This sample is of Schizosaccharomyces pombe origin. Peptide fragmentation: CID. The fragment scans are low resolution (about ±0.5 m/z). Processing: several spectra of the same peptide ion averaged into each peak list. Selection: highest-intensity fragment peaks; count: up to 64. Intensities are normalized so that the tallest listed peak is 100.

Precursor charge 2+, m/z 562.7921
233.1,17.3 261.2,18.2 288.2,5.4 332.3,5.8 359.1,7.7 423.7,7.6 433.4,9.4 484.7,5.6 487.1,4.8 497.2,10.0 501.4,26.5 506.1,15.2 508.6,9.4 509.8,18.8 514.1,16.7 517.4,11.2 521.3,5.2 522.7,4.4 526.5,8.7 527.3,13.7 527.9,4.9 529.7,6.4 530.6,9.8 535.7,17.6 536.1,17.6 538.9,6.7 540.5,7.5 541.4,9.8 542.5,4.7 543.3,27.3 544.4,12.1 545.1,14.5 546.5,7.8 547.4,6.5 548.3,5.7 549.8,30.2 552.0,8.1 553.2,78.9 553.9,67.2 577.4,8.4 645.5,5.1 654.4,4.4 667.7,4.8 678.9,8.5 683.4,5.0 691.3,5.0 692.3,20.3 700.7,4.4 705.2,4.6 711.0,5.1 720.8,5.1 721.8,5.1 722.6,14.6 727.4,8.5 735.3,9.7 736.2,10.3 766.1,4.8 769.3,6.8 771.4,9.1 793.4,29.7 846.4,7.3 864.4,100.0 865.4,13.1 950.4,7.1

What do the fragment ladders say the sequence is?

Precursor (2+) at m/z 562.7921: neutral mass 1123.570 Da.

Take water plus a proton (19.018) as the start and read the y series from the C-terminus:
y2 288.2: +269.2 = a gap that could be L/I + R
y3 359.1: +70.9 = A
y5 577.4: +218.3 = a gap that could be A + F, or A + M(+15.99), or C + D, or M + S
y6 692.3: +114.9 = D
y7 793.4: +101.1 = T
y8 864.4: +71.0 = A
The gap from the last y ion to the whole peptide (MH+) is 260.2, which corresponds to a gap that could be E + M, or F + L/I, or L/I + M(+15.99), or P + Y

In the b series, reading runs from the N-terminus and begins at a proton (1.007):
b2 261.2: +260.2 = a gap that could be E + M, or F + L/I, or L/I + M(+15.99), or P + Y
b3 332.3: +71.1 = A
b5 548.3: +216.0 = a gap that could be C + L/I, or D + T, or E + S
b? 950.4: +402.1 = a stretch that the mass alone does not identify
End of the b ladder to MH+ - H2O: 156.2 = R

Between the cleavages of b 950.4 and y 288.2, by the precursor mass: 113.0 = L/I

The steps fix [260.2]ATD[218.3]ALR, where a mass stands for residues that they leave open. Any L could be I.

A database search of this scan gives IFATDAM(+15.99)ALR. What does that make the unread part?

- IF: calculated 260.152, observed 260.2
- AM(+15.99): calculated 218.073, observed 218.3
Peptide mass: 1123.570 Da (calculated).

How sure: 0.99
Fragment assignments: 288.2 -> y2 | 359.1 -> y3 | 577.4 -> y5 | 692.3 -> y6 | 793.4 -> y7 | 864.4 -> y8 | 261.2 -> b2 | 332.3 -> b3 | 548.3 -> b5 | 950.4 -> b9 | 846.4 -> y8-H2O | 233.1 -> a2 | 553.9 -> precursor-H2O(2+) | 865.4 -> y8 iso1